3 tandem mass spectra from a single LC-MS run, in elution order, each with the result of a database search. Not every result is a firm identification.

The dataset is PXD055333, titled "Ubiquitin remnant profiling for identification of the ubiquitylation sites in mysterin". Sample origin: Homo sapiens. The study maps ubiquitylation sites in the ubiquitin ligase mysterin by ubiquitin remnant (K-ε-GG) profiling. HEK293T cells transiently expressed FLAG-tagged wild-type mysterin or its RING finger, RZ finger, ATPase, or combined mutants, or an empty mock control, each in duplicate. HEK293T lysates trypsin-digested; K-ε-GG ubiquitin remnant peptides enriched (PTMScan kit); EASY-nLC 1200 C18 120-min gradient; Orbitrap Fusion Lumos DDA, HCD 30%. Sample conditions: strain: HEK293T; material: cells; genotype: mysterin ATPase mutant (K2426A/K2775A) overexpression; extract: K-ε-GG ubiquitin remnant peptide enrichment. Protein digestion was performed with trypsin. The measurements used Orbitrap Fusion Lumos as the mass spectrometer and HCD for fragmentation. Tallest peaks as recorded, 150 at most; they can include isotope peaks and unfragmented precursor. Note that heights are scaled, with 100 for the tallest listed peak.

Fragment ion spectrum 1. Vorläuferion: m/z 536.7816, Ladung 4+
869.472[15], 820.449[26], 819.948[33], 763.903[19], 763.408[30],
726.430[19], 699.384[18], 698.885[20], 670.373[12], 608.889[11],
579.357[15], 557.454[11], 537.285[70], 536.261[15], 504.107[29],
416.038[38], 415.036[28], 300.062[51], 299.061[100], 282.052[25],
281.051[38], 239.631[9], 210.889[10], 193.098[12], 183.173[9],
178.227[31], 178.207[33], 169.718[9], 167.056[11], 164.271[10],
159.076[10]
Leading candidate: ADGYVLEGK[GG]ELEFYLRK
Assignment confidence: 0.90
Competing matches: none in contention
Precursor error: +1.1 ppm; Organism: Homo sapiens
Assigned peaks:
* 579.357 = y4
* 726.430 = y5
* 670.373 = y9^2
* 698.885 = y10^2
* 763.408 = y11^2
* 819.948 = y12^2
* 869.472 = y13^2
* 159.076 = a2
* 699.384 = y10^2 M+1
* 820.449 = y12^2 M+1

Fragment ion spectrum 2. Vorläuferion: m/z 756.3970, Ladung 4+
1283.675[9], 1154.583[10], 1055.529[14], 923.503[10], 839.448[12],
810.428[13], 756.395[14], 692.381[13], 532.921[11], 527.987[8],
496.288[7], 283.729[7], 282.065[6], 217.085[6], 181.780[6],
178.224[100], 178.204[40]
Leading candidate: DLKPENLLIDQQGYIQVTDFGFAK[GG]R
Assignment confidence: 0.75
Competing matches: DLKPENLLIDQQGYLQVTDFGFAK[GG]R (confidence 0.15)
The I/L forms fit the peaks equally well.
Assigned peaks, assuming the first:
* 692.381 = y5
* 839.448 = y6
* 1055.529 = y8
* 1154.583 = y9
* 810.428 = b7
* 923.503 = b8
* 756.395 = p^4

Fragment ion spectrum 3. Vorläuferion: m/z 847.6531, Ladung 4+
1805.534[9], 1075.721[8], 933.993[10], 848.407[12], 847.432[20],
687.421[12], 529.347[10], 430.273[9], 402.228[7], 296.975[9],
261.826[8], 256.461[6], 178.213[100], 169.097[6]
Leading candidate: [Acetyl]-MDDK[GG]ELIEYFKSQMKEDPDMASAVAAIR
Assignment confidence: 0.25
Competing matches: [Acetyl]-MDDKELIEYFKSQMK[GG]EDPDMASAVAAIR (confidence 0.20); [Acetyl]-MDDKELIEYFK[GG]SQMKEDPDMASAVAAIR (confidence 0.15); none of these (confidence 0.40)
The peaks do not settle the modification site.
Assigned peaks, assuming the first:
* 430.273 = y4
* 529.347 = y5
* 687.421 = y7